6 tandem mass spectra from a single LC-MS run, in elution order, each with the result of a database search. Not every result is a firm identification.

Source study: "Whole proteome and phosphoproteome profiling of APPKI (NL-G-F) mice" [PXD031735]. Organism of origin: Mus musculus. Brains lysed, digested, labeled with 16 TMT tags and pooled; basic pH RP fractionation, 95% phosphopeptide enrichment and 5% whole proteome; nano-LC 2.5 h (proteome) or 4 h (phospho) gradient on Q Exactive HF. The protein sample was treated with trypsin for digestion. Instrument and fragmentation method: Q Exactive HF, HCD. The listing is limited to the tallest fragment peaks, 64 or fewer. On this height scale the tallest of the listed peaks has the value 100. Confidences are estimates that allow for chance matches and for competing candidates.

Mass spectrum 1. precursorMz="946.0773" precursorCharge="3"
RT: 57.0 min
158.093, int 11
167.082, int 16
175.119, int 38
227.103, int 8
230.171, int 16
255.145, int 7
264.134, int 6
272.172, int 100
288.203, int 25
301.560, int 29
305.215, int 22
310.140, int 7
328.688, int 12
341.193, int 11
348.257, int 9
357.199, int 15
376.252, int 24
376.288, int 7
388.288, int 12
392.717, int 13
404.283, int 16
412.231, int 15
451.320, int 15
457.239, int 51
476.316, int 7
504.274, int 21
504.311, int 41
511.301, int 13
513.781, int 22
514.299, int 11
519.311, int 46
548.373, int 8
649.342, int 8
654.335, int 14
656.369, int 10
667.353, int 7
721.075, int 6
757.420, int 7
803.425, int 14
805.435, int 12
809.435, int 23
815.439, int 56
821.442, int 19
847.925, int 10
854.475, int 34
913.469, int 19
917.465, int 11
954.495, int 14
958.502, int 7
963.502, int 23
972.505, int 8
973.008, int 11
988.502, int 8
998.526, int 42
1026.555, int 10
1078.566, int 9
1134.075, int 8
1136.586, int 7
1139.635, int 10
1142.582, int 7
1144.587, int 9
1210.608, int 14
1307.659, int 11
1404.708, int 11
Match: no reliable match

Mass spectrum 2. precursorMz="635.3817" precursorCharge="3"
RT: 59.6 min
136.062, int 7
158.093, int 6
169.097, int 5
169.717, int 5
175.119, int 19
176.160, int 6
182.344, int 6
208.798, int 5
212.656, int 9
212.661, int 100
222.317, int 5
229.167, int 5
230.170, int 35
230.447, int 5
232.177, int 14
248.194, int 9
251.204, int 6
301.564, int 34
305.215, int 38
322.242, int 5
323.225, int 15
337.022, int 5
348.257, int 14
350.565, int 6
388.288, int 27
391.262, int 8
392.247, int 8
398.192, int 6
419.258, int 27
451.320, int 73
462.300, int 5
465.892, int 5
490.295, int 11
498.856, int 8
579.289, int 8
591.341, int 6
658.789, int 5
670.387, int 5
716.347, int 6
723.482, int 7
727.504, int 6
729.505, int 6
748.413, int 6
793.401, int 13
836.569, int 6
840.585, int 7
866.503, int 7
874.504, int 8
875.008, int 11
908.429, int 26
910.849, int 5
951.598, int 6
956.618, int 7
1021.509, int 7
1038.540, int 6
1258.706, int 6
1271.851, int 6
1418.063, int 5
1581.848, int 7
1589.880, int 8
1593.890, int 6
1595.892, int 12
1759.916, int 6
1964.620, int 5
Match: (+304.21)-NATSDDIK(+304.21)K(+304.21) (good)
Formula: C64[13C]21H145N15[15N]6O26
Organism: Mus musculus
Interpreted peaks: 451.320 [y1], 305.215 [tag ion], 419.258 [b1], 908.429 [b6], 793.401 [b5], 490.295 [b2], 391.262 [a1], 498.856 [y3^2], 1021.509 [b7], 591.341 [b3], 462.300 [a2]

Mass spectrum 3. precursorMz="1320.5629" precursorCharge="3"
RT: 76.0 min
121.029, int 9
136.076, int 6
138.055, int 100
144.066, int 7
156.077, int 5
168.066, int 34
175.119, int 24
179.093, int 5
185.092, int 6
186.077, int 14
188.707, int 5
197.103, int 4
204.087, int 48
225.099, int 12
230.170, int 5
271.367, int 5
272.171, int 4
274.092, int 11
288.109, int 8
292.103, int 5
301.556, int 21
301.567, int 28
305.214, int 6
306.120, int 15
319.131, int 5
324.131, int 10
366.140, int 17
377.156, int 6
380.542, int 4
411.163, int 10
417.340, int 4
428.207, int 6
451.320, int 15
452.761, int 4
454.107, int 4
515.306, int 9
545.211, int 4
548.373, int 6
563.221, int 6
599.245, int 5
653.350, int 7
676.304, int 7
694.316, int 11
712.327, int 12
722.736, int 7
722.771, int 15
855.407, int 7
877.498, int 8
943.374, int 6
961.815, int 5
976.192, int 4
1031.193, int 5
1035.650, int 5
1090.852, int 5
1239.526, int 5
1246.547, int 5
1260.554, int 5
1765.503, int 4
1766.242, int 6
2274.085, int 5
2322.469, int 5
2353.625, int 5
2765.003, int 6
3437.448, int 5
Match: no confident match

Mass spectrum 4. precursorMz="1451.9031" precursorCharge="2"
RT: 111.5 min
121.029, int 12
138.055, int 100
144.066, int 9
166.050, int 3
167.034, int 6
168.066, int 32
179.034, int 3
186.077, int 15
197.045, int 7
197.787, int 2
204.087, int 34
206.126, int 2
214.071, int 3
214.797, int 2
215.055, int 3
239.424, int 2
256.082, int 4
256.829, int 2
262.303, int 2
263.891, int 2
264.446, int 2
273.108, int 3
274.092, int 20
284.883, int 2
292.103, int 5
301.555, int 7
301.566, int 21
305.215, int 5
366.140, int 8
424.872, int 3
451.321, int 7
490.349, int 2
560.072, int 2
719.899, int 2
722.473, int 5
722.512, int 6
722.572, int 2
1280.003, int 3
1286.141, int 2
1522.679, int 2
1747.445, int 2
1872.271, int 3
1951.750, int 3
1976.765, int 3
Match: no reliable match

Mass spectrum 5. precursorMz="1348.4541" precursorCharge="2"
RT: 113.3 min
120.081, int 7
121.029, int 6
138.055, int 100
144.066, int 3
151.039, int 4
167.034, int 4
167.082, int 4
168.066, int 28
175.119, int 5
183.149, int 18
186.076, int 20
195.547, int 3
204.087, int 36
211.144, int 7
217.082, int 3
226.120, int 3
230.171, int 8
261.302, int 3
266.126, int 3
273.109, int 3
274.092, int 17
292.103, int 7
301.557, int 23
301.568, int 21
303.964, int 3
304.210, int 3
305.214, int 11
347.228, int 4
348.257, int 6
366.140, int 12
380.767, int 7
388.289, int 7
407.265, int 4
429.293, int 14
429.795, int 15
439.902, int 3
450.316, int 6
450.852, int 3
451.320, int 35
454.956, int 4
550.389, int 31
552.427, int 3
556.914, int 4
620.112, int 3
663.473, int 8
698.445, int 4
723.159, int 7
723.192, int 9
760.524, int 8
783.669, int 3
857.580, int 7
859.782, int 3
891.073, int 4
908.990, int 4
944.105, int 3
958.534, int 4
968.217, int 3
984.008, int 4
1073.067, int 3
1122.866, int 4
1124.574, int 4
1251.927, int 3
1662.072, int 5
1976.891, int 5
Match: unassigned

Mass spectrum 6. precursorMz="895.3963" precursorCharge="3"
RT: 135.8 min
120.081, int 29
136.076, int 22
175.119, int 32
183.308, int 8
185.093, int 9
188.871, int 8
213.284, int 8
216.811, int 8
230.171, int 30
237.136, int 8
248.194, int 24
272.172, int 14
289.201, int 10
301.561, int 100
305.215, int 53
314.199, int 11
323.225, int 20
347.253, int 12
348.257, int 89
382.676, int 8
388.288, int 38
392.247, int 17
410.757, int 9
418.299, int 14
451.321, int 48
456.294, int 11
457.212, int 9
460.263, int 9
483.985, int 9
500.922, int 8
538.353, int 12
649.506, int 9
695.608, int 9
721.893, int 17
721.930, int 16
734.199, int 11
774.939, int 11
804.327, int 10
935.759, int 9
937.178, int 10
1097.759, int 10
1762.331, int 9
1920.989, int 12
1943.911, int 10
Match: none found